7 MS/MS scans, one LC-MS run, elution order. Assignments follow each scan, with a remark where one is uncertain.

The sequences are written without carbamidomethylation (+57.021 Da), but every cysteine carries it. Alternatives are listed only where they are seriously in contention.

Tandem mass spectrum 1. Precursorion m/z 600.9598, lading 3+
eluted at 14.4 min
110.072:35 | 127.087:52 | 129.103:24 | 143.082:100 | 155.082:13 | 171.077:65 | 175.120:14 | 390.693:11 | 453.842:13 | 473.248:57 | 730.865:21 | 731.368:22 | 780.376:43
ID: GP(+15.99)P(+15.99)GPP(+15.99)GKDGLP(+15.99)GHP(+15.99)GQR 0.35
Annotated peaks:
  175.120 y1
  473.248 y4
  780.376 y7
  390.693 y7²⁺
  730.865 y14²⁺
  171.077 b2
  143.082 a2
  127.087 int GP-CO
  155.082 int GP
  110.072 imm(H)
  731.368 y14²⁺+i

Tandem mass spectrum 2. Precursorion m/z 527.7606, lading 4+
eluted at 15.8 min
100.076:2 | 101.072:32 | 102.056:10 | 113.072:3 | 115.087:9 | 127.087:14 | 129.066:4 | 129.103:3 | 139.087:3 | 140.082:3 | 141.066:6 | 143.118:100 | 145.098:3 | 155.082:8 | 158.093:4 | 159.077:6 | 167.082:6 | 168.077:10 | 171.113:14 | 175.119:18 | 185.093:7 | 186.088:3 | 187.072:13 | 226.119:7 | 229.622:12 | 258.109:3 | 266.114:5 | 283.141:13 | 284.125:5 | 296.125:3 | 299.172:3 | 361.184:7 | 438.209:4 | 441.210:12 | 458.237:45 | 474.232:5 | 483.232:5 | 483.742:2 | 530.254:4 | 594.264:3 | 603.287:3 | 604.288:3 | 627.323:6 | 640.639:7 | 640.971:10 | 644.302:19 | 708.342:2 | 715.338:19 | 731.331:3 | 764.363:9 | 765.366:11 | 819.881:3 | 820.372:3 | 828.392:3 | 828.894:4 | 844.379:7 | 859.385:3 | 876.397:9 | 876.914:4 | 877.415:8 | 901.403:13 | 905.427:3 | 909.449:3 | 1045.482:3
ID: GIQGPQGP(+15.99)RGDKGEAGEPGER 0.65
Annotated peaks:
  175.119 y1
  361.184 y3
  458.237 y4
  229.622 y4²⁺
  644.302 y6
  715.338 y7
  844.379 y8
  901.403 y9
  764.363 y15²⁺
  828.392 y16²⁺
  876.914 y17²⁺
  905.427 y18²⁺
  171.113 b2
  299.172 b3
  158.093 y1-NH3
  441.210 y4-NH3
  819.881 y16-NH3²⁺
  143.118 a2
  127.087 int GP-CO
  129.066 int AG
  155.082 int GP
  159.077 int GE-CO
  186.088 int QG
  187.072 int GE
  226.119 int PQ
  258.109 int GEA
  266.114 int GEP-H2O
  283.141 int QGP
  284.125 int GEP
  627.323 int P(+15.99)RGDKG
  101.072 imm(Q)
  102.056 imm(E)
  828.894 y16²⁺+i
  877.415 y17²⁺+i

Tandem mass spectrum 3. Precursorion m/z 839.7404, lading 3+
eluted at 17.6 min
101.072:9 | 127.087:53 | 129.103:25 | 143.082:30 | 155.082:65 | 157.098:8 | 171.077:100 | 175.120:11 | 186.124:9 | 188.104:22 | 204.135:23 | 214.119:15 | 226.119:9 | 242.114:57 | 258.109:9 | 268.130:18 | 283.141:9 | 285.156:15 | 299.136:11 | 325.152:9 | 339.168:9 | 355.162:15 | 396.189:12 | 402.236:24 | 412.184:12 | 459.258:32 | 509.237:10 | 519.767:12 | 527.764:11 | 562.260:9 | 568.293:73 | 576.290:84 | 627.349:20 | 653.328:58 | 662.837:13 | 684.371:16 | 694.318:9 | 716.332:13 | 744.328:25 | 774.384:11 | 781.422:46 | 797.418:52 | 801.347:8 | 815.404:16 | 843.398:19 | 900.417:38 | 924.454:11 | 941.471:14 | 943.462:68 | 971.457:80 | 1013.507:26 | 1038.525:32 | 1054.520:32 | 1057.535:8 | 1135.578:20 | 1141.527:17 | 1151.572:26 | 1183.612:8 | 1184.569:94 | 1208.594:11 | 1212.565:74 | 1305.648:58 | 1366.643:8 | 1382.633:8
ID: GDRGETGAVGAP(+15.99)GAPGPP(+15.99)GSP(+15.99)GPAGPTGK 0.40; alternatively GDRGETGAVGAP(+15.99)GAP(+15.99)GPPGSP(+15.99)GPAGPTGK 0.25; alternatively GDRGETGAVGAP(+15.99)GAPGP(+15.99)PGSP(+15.99)GPAGPTGK 0.05
The doubt is over which residue is modified.
Annotated peaks under the best match:
  204.135 y2
  402.236 y4
  459.258 y5
  627.349 y7
  684.371 y8
  797.418 y9
  941.471 y11
  1054.520 y12
  527.764 y12²⁺
  1151.572 y13
  576.290 y13²⁺
  1208.594 y14
  1305.648 y15
  653.328 y15²⁺
  744.328 b8
  843.398 b9
  900.417 b10
  971.457 b11
  1141.527 b13
  1212.565 b14
  1366.643 b16
  129.103 y1-H2O
  186.124 y2-H2O
  924.454 y11-NH3
  562.260 b13-H2O²⁺
  716.332 a8
  815.404 a9
  943.462 a11
  1184.569 a14
  127.087 int PG-CO
  143.082 int P(+15.99)G-CO
  155.082 int PG
  157.098 int VG
  171.077 int P(+15.99)G
  226.119 int GAP
  242.114 int GAP(+15.99)
  258.109 int P(+15.99)GS
  268.130 int GPP(+15.99)
  283.141 int GAPG
  285.156 int GAVG
  299.136 int GAP(+15.99)G
  325.152 int GPP(+15.99)G
  339.168 int P(+15.99)GAP
  355.162 int PP(+15.99)GS
  396.189 int P(+15.99)GAPG
  509.237 int PGPP(+15.99)GS

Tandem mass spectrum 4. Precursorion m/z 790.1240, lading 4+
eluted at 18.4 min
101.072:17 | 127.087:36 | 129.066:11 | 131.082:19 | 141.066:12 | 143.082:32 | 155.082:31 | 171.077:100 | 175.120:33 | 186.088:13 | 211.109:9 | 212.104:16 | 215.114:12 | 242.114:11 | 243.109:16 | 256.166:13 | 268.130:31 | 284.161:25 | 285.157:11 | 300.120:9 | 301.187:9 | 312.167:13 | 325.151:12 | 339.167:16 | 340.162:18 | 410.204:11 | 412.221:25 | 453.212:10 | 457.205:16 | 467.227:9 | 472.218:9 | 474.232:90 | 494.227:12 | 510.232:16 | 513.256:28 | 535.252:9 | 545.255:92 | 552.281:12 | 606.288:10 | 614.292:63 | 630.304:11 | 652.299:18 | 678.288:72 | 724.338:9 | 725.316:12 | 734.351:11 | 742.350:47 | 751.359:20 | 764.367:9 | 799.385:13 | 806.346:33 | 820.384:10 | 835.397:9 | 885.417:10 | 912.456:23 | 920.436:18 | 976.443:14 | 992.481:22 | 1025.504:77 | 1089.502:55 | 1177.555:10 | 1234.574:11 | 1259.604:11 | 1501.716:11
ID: GGAGPP(+15.99)GPEGGKGAAGPP(+15.99)GP(+15.99)PGAAGTP(+15.99)GLQGM(+15.99)P(+15.99)GER 0.20; alternatively GGAGPP(+15.99)GPEGGKGAAGP(+15.99)PGPP(+15.99)GAAGTP(+15.99)GLQGM(+15.99)P(+15.99)GER 0.20
The doubt is over which residue is modified.
Annotated peaks under the best match:
  175.120 y1
  474.232 y4
  678.288 y6
  806.346 y7
  1089.502 y10
  545.255 y10²⁺
  186.088 b3
  243.109 b4
  340.162 b5
  453.212 b6
  510.232 b7
  1177.555 b15
  1234.574 b16
  1501.716 b19
  751.359 b19²⁺
  920.436 b23²⁺
  457.205 y4-NH3
  614.292 y6-CH4SO
  912.456 y9-CH4SO
  1025.504 y10-CH4SO
  513.256 y10-CH4SO²⁺
  820.384 y17-NH3²⁺
  742.350 b19-H2O²⁺
  215.114 a4
  312.167 a5
  127.087 int GP-CO
  129.066 int GA
  143.082 int AA
  155.082 int GP
  171.077 int P(+15.99)G
  211.109 int PP(+15.99)
  268.130 int GPP(+15.99)
  284.161 int P(+15.99)GL
  300.120 int P(+15.99)GE
  325.151 int GPP(+15.99)G
  339.167 int AGPP(+15.99)
  410.204 int P(+15.99)PGAA
  412.221 int P(+15.99)GLQ
  467.227 int P(+15.99)PGAAG
  494.227 int PP(+15.99)GPE
  535.252 int PP(+15.99)GP(+15.99)PG
  101.072 imm(Q)

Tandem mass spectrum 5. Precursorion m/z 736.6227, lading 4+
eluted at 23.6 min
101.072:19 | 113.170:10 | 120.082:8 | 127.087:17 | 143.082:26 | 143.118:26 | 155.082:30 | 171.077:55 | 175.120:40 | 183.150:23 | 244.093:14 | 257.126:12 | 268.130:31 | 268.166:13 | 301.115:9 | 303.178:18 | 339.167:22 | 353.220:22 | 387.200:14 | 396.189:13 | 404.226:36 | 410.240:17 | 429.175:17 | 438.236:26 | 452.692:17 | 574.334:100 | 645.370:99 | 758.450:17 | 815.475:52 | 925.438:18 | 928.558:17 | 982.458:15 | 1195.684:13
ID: GDAGQP(+15.99)GEKGSPGAQGPP(+15.99)GAP(+15.99)GPLGIAGITGAR 0.10; alternatively GDAGQP(+15.99)GEKGSP(+15.99)GAQGPPGAP(+15.99)GPLGIAGITGAR 0.10; alternatively GDAGQPGEKGSP(+15.99)GAQGPP(+15.99)GAP(+15.99)GPLGIAGITGAR 0.10
The doubt is over which residue is modified.
Annotated peaks under the best match:
  175.120 y1
  303.178 y3
  404.226 y4
  574.334 y6
  645.370 y7
  758.450 y8
  815.475 y9
  928.558 y10
  1195.684 y13
  244.093 b3
  301.115 b4
  429.175 b5
  387.200 y4-NH3
  127.087 int PG-CO
  143.082 int P(+15.99)G-CO
  155.082 int PG
  171.077 int P(+15.99)G
  257.126 int AGQ
  268.130 int GPP(+15.99)
  268.166 int GPL
  339.167 int PP(+15.99)GA
  396.189 int QGPP(+15.99)
  438.236 int P(+15.99)GPLG
  101.072 imm(Q)

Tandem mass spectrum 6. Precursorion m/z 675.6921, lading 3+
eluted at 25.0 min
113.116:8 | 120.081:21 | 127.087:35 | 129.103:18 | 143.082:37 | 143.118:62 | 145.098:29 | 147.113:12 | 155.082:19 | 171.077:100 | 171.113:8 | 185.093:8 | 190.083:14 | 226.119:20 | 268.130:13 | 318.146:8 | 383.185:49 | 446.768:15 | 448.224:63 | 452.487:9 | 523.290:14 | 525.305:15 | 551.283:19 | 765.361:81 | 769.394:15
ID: GLP(+15.99)GPP(+15.99)GIKGP(+15.99)AGIP(+15.99)GFP(+15.99)GMK 0.20; alternatively GLP(+15.99)GP(+15.99)P(+15.99)GIKGPAGIP(+15.99)GFP(+15.99)GMK 0.15
The doubt is over which residue is modified.
Annotated peaks under the best match:
  147.113 y1
  448.224 y4
  765.361 y7
  383.185 y7²⁺
  171.113 b2
  551.283 b6
  129.103 y1-H2O
  318.146 y3-NH3
  143.118 a2
  523.290 a6
  127.087 int GP-CO
  143.082 int P(+15.99)G-CO
  155.082 int GP
  171.077 int P(+15.99)G
  185.093 int P(+15.99)A
  268.130 int P(+15.99)GP
  120.081 imm(F)

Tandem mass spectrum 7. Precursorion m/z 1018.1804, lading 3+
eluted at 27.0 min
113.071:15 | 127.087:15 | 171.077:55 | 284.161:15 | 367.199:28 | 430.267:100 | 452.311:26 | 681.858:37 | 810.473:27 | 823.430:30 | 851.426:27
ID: GIP(+15.99)GPVGEQGLP(+15.99)GAAGQDGPPGPM(+15.99)GPP(+15.99)GLP(+15.99)GLK 0.20; alternatively GIP(+15.99)GPVGEQGLP(+15.99)GAAGQDGPP(+15.99)GPMGP(+15.99)PGLP(+15.99)GLK 0.15
The doubt is over which residue is modified.
Annotated peaks under the best match:
  430.267 y4
  810.473 y8
  681.858 y14²⁺
  284.161 b3
  851.426 b9
  823.430 a9
  171.077 int P(+15.99)G
  367.199 int P(+15.99)GPV

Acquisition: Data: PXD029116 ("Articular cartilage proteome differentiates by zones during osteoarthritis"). The sample was obtained from Homo sapiens. Experimental condition: material: articular cartilage; extract: superficial zone. Protease: trypsin. Tandem mass spectra were obtained on Q Exactive.